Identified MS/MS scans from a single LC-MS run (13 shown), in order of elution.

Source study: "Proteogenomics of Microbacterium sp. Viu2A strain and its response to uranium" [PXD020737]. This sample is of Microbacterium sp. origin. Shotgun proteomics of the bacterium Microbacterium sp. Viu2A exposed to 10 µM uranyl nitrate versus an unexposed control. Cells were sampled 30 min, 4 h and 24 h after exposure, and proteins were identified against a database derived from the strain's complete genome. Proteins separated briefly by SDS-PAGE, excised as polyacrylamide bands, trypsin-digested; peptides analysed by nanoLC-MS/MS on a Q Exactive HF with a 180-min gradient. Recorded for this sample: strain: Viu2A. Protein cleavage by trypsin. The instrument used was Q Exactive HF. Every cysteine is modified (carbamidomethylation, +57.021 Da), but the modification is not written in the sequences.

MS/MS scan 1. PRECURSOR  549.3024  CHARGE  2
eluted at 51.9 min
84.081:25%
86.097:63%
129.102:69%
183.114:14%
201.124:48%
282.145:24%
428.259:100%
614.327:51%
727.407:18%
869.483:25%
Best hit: EVAALADPVGR
Match confidence: fairly high
Theoretical neutral mass: 1096.5877 Da; Matched intensity: 75%; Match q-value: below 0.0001
Ions assigned: 428.259 -> y(4), 614.327 -> y(6), 727.407 -> y(7), 869.483 -> y(9), 282.145 -> b(3)-H2O, 201.124 -> a(2), 86.097 -> L/I immonium

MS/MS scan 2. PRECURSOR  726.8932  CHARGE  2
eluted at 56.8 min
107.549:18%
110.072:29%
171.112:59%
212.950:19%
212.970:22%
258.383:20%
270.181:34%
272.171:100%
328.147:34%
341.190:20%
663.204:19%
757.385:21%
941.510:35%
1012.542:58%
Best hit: TPELAAIVTSEHGK
Match confidence: fairly high
Theoretical neutral mass: 1451.7620 Da; Matched intensity: 52%; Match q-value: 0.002
Ions assigned: 341.190 -> y(3), 757.385 -> y(7), 941.510 -> y(9), 1012.542 -> y(10), 328.147 -> b(3), 171.112 -> a(2), 110.072 -> H immonium

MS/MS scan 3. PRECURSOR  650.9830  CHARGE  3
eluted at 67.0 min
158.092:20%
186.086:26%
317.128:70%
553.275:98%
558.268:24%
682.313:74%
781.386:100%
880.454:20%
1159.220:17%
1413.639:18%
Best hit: NAMVAAVNDGQVVEGGYTR
Match confidence: fairly high
Theoretical neutral mass: 1949.9265 Da; Matched intensity: 93%; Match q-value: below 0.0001
Ions assigned: 553.275 -> y(5), 682.313 -> y(6), 781.386 -> y(7), 880.454 -> y(8), 186.086 -> b(2), 317.128 -> b(3), 558.268 -> b(6), 158.092 -> a(2)

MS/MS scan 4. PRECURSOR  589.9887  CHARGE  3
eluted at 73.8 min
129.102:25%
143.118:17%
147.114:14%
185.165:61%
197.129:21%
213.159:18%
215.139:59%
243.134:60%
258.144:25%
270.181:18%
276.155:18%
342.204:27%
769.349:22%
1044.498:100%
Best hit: ELVIVGIPGDREVDEK
Match confidence: fairly high
Theoretical neutral mass: 1766.9414 Da; Matched intensity: 88%; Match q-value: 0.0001
Ions assigned: 147.114 -> y(1), 276.155 -> y(2), 1044.498 -> y(9), 243.134 -> b(2), 342.204 -> b(3), 129.102 -> y(1)-H2O, 258.144 -> y(2)-H2O, 215.139 -> a(2), 185.165 -> int LV-CO, 213.159 -> int LV, 270.181 -> int IVG

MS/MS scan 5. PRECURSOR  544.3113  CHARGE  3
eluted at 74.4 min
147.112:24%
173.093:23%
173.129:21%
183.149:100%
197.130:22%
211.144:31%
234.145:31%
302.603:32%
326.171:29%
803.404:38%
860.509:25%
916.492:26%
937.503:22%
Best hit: VPLDVAVGDRVLYSK
Match confidence: fairly high
Theoretical neutral mass: 1629.9090 Da; Matched intensity: 30%; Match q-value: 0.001
Ions assigned: 147.112 -> y(1), 234.145 -> y(2), 937.503 -> y(8), 197.130 -> b(2), 326.171 -> int PLD

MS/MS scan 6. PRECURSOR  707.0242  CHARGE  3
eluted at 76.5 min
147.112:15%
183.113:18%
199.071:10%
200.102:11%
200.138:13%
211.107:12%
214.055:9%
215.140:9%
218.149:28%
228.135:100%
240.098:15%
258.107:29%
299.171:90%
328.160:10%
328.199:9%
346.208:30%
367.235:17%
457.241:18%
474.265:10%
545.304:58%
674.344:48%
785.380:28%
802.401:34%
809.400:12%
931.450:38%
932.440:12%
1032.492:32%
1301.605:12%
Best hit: LNALTSSLSEATEQEAQQAK
Match confidence: high
Theoretical neutral mass: 2118.0441 Da; Matched intensity: 89%; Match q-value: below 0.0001
Ions assigned: 147.112 -> y(1), 218.149 -> y(2), 346.208 -> y(3), 474.265 -> y(4), 545.304 -> y(5), 674.344 -> y(6), 802.401 -> y(7), 931.450 -> y(8), 1032.492 -> y(9), 228.135 -> b(2), 299.171 -> b(3), 328.199 -> y(3)-H2O, 457.241 -> y(4)-NH3, 785.380 -> y(7)-NH3, 1301.605 -> y(12)-H2O, 211.107 -> b(2)-NH3, 200.138 -> a(2), 200.102 -> int AQ, 215.140 -> int LT, 240.098 -> int EQ-H2O, 258.107 -> int EQ, 328.160 -> int AQQ

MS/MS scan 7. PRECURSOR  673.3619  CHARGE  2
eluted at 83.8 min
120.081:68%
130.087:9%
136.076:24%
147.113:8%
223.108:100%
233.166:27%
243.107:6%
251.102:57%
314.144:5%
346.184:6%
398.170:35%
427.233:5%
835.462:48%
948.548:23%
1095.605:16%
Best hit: SYFLYGQQLVK
Match confidence: fairly high
Theoretical neutral mass: 1344.7078 Da; Matched intensity: 90%; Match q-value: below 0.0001
Ions assigned: 147.113 -> y(1), 835.462 -> y(7), 948.548 -> y(8), 1095.605 -> y(9), 251.102 -> b(2), 398.170 -> b(3), 130.087 -> y(1)-NH3, 223.108 -> a(2), 314.144 -> int GQQ, 120.081 -> F immonium, 136.076 -> Y immonium

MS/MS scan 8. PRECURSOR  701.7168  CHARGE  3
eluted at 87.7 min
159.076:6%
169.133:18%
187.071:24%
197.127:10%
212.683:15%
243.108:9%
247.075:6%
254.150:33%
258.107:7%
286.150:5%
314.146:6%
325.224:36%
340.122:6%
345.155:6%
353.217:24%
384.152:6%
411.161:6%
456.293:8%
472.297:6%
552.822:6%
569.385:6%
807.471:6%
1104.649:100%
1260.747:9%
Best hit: ADAGGGAFPVGVPVTHTIPALR
Match confidence: fairly high
Theoretical neutral mass: 2102.1273 Da; Matched intensity: 75%; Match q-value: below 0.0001
Ions assigned: 456.293 -> y(4), 569.385 -> y(5), 807.471 -> y(7), 1104.649 -> y(10), 552.822 -> y(10)(2+), 1260.747 -> y(12), 187.071 -> b(2), 258.107 -> b(3), 411.161 -> b(6)-H2O, 159.076 -> a(2), 169.133 -> int PV-CO, 197.127 -> int PV, 243.108 -> int AGGG, 254.150 -> int PVG, 353.217 -> int PVGV

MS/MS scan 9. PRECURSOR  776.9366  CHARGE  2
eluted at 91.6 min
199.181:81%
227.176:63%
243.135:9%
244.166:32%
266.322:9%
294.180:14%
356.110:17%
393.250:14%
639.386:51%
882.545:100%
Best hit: LLEEDAPPVVFVPK
Match confidence: fairly high
Theoretical neutral mass: 1551.8548 Da; Matched intensity: 93%; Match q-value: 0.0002
Ions assigned: 244.166 -> y(2), 393.250 -> y(7)(2+), 882.545 -> y(8), 227.176 -> b(2), 199.181 -> a(2), 243.135 -> int LE, 294.180 -> int PPV, 639.386 -> int PPVVFV

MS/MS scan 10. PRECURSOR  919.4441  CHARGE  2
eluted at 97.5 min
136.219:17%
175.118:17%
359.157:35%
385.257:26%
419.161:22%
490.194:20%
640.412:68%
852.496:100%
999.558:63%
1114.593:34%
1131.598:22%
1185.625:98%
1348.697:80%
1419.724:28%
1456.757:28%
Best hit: MTDAAYADFPDGVVPLR
Match confidence: high
Theoretical neutral mass: 1836.8716 Da; Matched intensity: 90%; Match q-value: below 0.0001
Ions assigned: 175.118 -> y(1), 385.257 -> y(3), 640.412 -> y(6), 852.496 -> y(8), 999.558 -> y(9), 1114.593 -> y(10), 1185.625 -> y(11), 1348.697 -> y(12), 1419.724 -> y(13), 419.161 -> b(4), 490.194 -> b(5), 359.157 -> int TDAA

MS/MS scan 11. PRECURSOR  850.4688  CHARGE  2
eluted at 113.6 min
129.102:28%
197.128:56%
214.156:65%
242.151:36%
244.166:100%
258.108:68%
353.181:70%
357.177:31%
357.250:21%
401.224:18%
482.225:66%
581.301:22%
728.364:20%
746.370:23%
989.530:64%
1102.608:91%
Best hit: QLQEVLFEDLQLPK
Match confidence: fairly high
Theoretical neutral mass: 1698.9192 Da; Matched intensity: 82%; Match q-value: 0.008
Ions assigned: 244.166 -> y(2), 357.250 -> y(3), 989.530 -> y(8), 1102.608 -> y(9), 242.151 -> b(2), 129.102 -> y(1)-H2O, 353.181 -> b(3)-NH3, 482.225 -> b(4)-NH3, 214.156 -> a(2), 258.108 -> int QE, 357.177 -> int QEV

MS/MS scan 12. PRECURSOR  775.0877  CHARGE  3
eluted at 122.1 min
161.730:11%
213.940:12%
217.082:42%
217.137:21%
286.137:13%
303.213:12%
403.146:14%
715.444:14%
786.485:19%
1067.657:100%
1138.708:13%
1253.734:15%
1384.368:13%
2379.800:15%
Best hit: TDADLGLVDGLDAPALAGLLEKR
Match confidence: fairly high
Theoretical neutral mass: 2322.2431 Da; Matched intensity: 73%; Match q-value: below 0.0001
Ions assigned: 303.213 -> y(2), 715.444 -> y(6), 786.485 -> y(7), 1067.657 -> y(10), 1138.708 -> y(11), 1253.734 -> y(12), 217.082 -> b(2), 403.146 -> b(4)

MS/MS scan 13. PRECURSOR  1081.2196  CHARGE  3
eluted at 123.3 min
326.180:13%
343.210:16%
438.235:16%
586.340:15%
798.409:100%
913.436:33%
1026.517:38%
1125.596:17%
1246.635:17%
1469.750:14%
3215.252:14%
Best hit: APIGAFESLTSTAPGTVTATGWVLDPDTAAPAR
Match confidence: fairly high
Theoretical neutral mass: 3240.6303 Da; Matched intensity: 90%; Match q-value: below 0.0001
Ions assigned: 343.210 -> y(3), 586.340 -> y(6), 798.409 -> y(8), 913.436 -> y(9), 1026.517 -> y(10), 1125.596 -> y(11), 1469.750 -> y(14), 1246.635 -> b(13), 326.180 -> y(3)-NH3